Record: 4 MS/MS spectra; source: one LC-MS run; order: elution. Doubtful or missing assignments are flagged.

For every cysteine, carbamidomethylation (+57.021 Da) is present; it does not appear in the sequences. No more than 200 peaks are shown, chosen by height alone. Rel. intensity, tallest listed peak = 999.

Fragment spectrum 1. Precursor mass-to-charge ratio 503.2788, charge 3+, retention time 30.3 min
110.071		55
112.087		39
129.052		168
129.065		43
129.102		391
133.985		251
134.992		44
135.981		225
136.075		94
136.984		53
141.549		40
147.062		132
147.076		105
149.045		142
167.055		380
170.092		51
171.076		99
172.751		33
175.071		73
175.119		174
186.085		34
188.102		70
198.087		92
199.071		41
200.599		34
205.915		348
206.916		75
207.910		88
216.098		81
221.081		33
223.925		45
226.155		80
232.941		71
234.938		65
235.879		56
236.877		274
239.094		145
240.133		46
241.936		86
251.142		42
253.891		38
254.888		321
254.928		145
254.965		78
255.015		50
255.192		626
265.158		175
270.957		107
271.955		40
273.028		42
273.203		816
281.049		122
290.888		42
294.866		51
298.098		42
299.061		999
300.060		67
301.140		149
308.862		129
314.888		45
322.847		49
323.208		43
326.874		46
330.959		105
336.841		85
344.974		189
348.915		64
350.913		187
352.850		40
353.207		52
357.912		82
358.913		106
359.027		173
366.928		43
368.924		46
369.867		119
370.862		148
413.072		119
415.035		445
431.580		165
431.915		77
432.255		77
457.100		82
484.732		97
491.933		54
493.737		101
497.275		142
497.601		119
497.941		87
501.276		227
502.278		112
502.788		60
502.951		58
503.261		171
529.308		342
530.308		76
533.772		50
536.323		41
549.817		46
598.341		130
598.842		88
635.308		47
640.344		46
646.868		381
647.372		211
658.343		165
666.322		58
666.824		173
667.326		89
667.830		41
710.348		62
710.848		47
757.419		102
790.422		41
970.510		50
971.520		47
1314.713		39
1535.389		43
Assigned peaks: 175.119 (y1 +R), 432.255 (y3 +KE), 529.308 (y4 +P), 265.158 (y4^2), 757.419 (y6 +VE), 549.817 (y9^2 +KNV), 598.341 (y10^2 +P), 646.868 (y11^2 +P), 431.580 (y11^3), 216.098 (b2 +QS), 640.344 (y5-H2O), 198.087 (b2-H2O), 199.071 (b2-NH3), 635.308 (b6-NH3), 188.102 (a2), 497.275 (p-H2O^3), 497.601 (p-NH3^3), 112.087 (imm(R-NH3)), 431.915 (y11^3 isotope), 530.308 (y4 isotope), 598.842 (y10^2 isotope), 647.372 (y11^2 isotope)
ID: QSPPKNVVEPKER
Probability: 99%
Theoretical neutral mass: 1506.8154 Da; Mass error: -0.6 ppm; Share of listed intensity explained: 19%; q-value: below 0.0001; Protein match: Isoform 2 of NADH dehydrogenase [ubiquinone] flavoprotein 3, mitochondrial (NDUFV3, P56181-2); Residues the ladder does not order: Q1-S2, K5-V7, V8-E9, K11-E12

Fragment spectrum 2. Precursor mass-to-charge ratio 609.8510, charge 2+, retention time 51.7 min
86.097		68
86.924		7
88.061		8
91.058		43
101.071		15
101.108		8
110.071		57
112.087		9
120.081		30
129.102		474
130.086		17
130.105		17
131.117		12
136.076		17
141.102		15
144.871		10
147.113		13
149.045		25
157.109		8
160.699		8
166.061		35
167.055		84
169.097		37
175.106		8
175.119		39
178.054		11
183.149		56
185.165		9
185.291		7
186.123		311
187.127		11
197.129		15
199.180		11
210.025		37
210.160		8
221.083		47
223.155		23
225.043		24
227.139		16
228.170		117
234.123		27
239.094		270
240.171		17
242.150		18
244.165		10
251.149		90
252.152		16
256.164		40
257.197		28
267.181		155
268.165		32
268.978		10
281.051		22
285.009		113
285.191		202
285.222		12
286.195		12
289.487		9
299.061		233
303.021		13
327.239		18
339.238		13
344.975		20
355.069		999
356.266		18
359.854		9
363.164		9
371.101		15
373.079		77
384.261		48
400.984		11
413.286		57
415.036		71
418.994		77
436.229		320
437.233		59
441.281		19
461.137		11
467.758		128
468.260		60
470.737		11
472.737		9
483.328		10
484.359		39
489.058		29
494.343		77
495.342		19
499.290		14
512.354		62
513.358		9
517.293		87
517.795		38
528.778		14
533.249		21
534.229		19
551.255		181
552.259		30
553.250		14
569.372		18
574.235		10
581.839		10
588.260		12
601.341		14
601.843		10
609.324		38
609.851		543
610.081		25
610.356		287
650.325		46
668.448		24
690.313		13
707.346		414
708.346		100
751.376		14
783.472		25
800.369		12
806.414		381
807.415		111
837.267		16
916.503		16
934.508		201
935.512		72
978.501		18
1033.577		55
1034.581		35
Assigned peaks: 175.119 (y1 +R), 650.325 (y5), 707.346 (y6 +G), 512.354 (b5), 569.372 (b6 +G), 285.191 (b6^2), 157.109 (y1-H2O), 690.313 (y6-NH3), 494.343 (b5-H2O), 101.108 (a1), 484.359 (a5), 601.341 (p-NH3^2), 609.851 (p^2), 86.097 (imm(L/I)), 101.071 (imm(Q)), 112.087 (imm(R-NH3)), 120.081 (imm(F)), 495.342 (b5-H2O isotope), 513.358 (b5 isotope), 601.843 (p-NH3^2 isotope), 610.356 (p^2 isotope), 708.346 (y6 isotope)
ID: KIAKAGQEFAR
Probability: 75%
Alternative assignments: none of these (25%)

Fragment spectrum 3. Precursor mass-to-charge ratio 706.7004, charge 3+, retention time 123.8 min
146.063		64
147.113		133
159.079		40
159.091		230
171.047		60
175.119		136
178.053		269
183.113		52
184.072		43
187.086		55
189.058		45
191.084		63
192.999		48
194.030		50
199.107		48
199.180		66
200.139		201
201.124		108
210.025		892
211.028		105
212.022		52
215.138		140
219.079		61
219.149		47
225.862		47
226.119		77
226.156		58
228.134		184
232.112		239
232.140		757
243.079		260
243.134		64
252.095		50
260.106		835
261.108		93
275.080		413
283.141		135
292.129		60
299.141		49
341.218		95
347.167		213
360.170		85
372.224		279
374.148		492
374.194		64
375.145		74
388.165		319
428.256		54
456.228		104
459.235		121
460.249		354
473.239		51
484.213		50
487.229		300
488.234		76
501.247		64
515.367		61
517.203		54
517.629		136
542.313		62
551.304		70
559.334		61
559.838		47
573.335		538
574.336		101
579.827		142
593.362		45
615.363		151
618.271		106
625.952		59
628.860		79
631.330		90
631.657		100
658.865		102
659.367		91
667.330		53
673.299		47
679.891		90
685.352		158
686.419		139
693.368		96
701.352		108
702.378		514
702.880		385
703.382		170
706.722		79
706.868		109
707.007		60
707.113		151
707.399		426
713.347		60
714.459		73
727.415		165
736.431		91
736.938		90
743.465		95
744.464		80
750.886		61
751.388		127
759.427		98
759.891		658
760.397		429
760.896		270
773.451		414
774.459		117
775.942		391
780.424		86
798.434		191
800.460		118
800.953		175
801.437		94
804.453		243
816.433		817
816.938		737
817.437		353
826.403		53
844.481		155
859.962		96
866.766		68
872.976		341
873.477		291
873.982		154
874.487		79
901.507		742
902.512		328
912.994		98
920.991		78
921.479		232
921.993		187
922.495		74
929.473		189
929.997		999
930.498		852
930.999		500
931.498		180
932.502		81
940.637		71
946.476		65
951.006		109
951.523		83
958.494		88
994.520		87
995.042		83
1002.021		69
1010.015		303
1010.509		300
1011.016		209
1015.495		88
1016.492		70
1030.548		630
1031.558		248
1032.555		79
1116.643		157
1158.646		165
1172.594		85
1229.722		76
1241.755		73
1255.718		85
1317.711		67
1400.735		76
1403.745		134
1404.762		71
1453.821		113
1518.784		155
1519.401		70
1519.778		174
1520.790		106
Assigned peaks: 175.119 (y1 +R), 232.140 (y2 +G), 347.167 (y3 +D), 460.249 (y4 +L), 573.335 (y5 +L), 686.419 (y6 +I), 773.451 (y7 +S), 844.481 (y8 +A), 901.507 (y9 +G), 1030.548 (y10 +E), 1158.646 (y11 +K), 579.827 (y11^2), 658.865 (y13^2 +GT), 1403.745 (y14 +S), 702.378 (y14^2), 1518.784 (y15 +D), 759.891 (y15^2), 816.433 (y16^2 +I), 872.976 (y17^2 +L), 929.997 (y18^2 +N), 1010.015 (y19^2 +C), 260.106 (b2 +VC), 374.148 (b3 +N), 487.229 (b4 +L), 693.368 (y14-H2O^2), 750.886 (y15-H2O^2), 920.991 (y18-H2O^2), 921.479 (y18-NH3^2), 232.112 (a2), 459.235 (a4), 183.113 (internal SI-H2O), 200.139 (internal NL-CO), 201.124 (internal SI), 228.134 (internal NL), 275.080 (internal CN), 341.218 (internal NLI), 388.165 (internal CNL), 501.247 (internal CNLI), 261.108 (b2 isotope), 488.234 (b4 isotope), 574.336 (y5 isotope), 659.367 (y13^2 isotope), 702.880 (y14^2 isotope), 703.382 (y14^2 2nd isotope), 760.397 (y15^2 isotope), 760.896 (y15^2 2nd isotope), 774.459 (y7 isotope), 816.938 (y16^2 isotope), 817.437 (y16^2 2nd isotope), 873.477 (y17^2 isotope), 873.982 (y17^2 2nd isotope), 874.487 (y17^2 3rd isotope), 902.512 (y9 isotope), 930.498 (y18^2 isotope), 930.999 (y18^2 2nd isotope), 931.498 (y18^2 3rd isotope), 1010.509 (y19^2 isotope), 1011.016 (y19^2 2nd isotope), 1031.558 (y10 isotope), 1032.555 (y10 2nd isotope), 1519.778 (y15 isotope), 1520.790 (y15 2nd isotope)
ID: VCNLIDSGTKEGASILLDGR
Probability: 99%
Theoretical neutral mass: 2117.0787 Da; Mass error: +0.3 ppm; Share of listed intensity explained: 62%; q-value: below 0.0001; Residues the ladder does not order: G8-T9
Likely also present: GSKSPDLLMYQGPPDTAEIIKTLPQK, charge 4, m/z 707.63; its peaks: 147.113 (y1), 372.224 (y3), 685.352 (b7), 798.434 (b8), 929.473 (b9), 1453.821 (y13)

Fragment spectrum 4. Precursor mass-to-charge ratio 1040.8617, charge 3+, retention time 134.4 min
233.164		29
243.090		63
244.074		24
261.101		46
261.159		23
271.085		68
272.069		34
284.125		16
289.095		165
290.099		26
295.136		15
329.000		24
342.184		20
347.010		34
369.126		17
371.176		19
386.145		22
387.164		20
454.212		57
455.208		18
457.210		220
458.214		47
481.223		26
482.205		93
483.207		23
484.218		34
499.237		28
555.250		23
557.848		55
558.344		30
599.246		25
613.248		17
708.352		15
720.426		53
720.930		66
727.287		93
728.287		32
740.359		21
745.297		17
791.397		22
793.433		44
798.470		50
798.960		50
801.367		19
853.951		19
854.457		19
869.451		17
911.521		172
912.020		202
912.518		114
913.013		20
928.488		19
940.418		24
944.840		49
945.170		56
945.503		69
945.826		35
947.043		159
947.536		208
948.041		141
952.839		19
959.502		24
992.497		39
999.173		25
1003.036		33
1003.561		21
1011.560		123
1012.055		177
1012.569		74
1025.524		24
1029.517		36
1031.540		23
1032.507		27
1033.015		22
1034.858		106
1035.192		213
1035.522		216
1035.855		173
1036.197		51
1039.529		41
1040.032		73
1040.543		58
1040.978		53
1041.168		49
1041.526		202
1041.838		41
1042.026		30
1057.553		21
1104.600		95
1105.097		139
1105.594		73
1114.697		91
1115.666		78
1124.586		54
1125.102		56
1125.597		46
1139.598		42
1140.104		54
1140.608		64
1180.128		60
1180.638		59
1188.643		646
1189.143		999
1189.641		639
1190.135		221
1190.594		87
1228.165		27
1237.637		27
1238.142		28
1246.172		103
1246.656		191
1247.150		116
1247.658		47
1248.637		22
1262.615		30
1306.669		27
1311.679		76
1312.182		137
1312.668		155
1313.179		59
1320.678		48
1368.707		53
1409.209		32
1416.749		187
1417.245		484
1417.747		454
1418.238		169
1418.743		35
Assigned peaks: 1114.697 (y10), 557.848 (y10^2), 720.426 (y13^2 +PID), 798.470 (y15^2 +GV), 911.521 (y17^2 +PE), 947.043 (y18^2 +A), 1011.560 (y19^2 +E), 1104.600 (y20^2 +W), 1188.643 (y22^2 +PA), 1246.172 (y23^2 +D), 1311.679 (y24^2 +M), 1416.749 (y26^2 +PI), 944.840 (y26^3), 289.095 (b2 +QC), 386.145 (b3 +P), 499.237 (b4 +I), 745.297 (b6 +MD), 1003.036 (y19-NH3^2), 1180.128 (y22-NH3^2), 1237.637 (y23-NH3^2), 271.085 (b2-H2O), 272.069 (b2-NH3), 369.126 (b3-NH3), 481.223 (b4-H2O), 482.205 (b4-NH3), 613.248 (b5-NH3), 727.287 (b6-H2O), 261.101 (a2), 1034.858 (p-H2O^3), 233.164 (internal IF-CO), 261.159 (internal IF), 284.125 (internal DPA), 342.184 (internal PIM), 371.176 (internal CPI), 387.164 (internal AWE), 457.210 (internal PIMD), 484.218 (internal PAWE), 290.099 (b2 isotope), 458.214 (internal PIMD isotope), 483.207 (b4-NH3 isotope), 558.344 (y10^2 isotope), 720.930 (y13^2 isotope), 728.287 (b6-H2O isotope), 912.020 (y17^2 isotope), 912.518 (y17^2 2nd isotope), 913.013 (y17^2 3rd isotope), 945.170 (y26^3 isotope), 945.503 (y26^3 2nd isotope), 1012.055 (y19^2 isotope), 1035.192 (p-H2O^3 isotope), 1035.522 (p-H2O^3 2nd isotope), 1035.855 (p-H2O^3 3rd isotope), 1105.097 (y20^2 isotope), 1105.594 (y20^2 2nd isotope), 1180.638 (y22-NH3^2 isotope), 1189.143 (y22^2 isotope), 1189.641 (y22^2 2nd isotope), 1190.135 (y22^2 3rd isotope), 1238.142 (y23-NH3^2 isotope), 1312.182 (y24^2 isotope), 1417.245 (y26^2 isotope), 1417.747 (y26^2 2nd isotope), 1418.238 (y26^2 3rd isotope)
ID: QCPIMDPAWEAPEGVPIDAIIFGGRRPK
Probability: 90%
Theoretical neutral mass: 3119.5685 Da; Mass error: -1.7 ppm; Share of listed intensity explained: 71%; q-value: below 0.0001; Residues the ladder does not order: Q1-C2, P7-A8, P12-E13, G14-V15, P16-D18, A19-K28

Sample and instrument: The study's record names Homo sapiens and Mus musculus. Enzyme used for proteolysis: trypsin. The mass spectrometer used for acquisition was Q Exactive.